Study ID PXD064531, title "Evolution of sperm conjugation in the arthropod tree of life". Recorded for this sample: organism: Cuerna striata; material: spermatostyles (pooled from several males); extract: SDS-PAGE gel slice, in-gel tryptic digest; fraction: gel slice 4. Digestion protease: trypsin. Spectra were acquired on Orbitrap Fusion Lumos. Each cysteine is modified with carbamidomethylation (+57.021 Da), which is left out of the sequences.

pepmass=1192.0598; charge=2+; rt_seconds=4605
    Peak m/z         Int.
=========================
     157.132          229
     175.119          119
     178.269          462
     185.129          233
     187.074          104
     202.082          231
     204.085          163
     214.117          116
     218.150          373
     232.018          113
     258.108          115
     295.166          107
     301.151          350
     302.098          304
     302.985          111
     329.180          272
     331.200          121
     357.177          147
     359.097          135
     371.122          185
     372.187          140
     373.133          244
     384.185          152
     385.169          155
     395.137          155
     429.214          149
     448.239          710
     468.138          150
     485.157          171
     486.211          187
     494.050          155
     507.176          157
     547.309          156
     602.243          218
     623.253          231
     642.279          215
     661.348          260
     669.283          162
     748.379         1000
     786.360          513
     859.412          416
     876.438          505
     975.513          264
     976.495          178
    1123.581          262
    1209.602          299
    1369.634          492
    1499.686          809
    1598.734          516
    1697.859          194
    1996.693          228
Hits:
* AIN(deam)GESNVVECSFVQSNVTEAK, good, 95%
Chemical formula: C99H159N27O39S
Theoretical neutral mass: 2382.1009 Da
Error: +1.7 ppm
Share of listed intensity explained: 55%
Backbone bonds with an ion: 13 of 21
Protein: Malate dehydrogenase (g.17591, A0A1B6F1E5)
Ions assigned: a2 = 157.13, b2 = 185.13, internal-SN = 202.08, internal-NV = 214.12, y2 = 218.15, internal-SNV = 301.15, internal-N(deam)GE = 302.10, y3-H2O = 329.18, b4 = 357.18, internal-CSF = 395.14, y4 = 448.24, b5 = 486.21, y5 = 547.31, y6 = 661.35, b7-H2O = 669.28, y7 = 748.38, b8 = 786.36, y8-NH3 = 859.41, y8 = 876.44, y9 = 975.51, y11 = 1209.60, y12 = 1369.63